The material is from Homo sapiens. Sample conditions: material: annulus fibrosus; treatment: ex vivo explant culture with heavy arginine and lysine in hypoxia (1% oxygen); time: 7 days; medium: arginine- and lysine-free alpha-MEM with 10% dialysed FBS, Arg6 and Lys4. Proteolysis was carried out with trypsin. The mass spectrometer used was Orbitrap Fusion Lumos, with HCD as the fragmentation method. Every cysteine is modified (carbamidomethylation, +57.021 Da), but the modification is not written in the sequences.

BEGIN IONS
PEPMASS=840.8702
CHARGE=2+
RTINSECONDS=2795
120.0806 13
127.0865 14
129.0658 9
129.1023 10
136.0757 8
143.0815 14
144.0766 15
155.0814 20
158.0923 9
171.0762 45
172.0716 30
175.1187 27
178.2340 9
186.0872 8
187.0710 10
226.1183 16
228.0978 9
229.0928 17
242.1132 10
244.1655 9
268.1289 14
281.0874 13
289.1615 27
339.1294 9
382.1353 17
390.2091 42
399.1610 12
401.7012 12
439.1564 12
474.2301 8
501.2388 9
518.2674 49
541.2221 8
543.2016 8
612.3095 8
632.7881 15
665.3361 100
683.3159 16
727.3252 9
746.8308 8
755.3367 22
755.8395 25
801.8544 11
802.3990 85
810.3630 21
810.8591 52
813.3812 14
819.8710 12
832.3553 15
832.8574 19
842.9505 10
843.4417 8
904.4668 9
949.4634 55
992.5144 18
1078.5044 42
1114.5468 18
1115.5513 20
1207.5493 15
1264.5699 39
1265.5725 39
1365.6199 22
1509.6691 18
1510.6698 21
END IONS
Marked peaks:
mz,ion
175.1187,y1+
289.1615,y3+
390.2091,y4+
518.2674,y5+
665.3361,y6+
802.3990,y7+
401.7012,y7++
949.4634,y8+
1078.5044,y9+
1207.5493,y10+
1264.5699,y11+
632.7881,y11++
1365.6199,y12+
683.3159,y12++
1509.6691,y14+
755.3367,y14++
172.0716,b1+
229.0928,b2+
158.0923,y1-NH3+
501.2388,y5-NH3+
746.8308,y14-NH3++
399.1610,b4-H2O+
144.0766,a1+
832.3553,precursor-NH3++
187.0710,int GE
120.0806,Imm-F
755.8395,y14++ isotope
832.8574,precursor-NH3++ isotope
1265.5725,y11+ isotope
1510.6698,y14+ isotope
Interpretation: (carb)-QGSTGEEFHFQTGGR (90%)
Mods: carbamylation on the N-terminus
Molecular formula: C70H101N23O26
Theoretical neutral mass: 1679.7288 Da
Matched intensity: 63%
Bond coverage: 13 of 14
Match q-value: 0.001
Residues the ladder does not order: none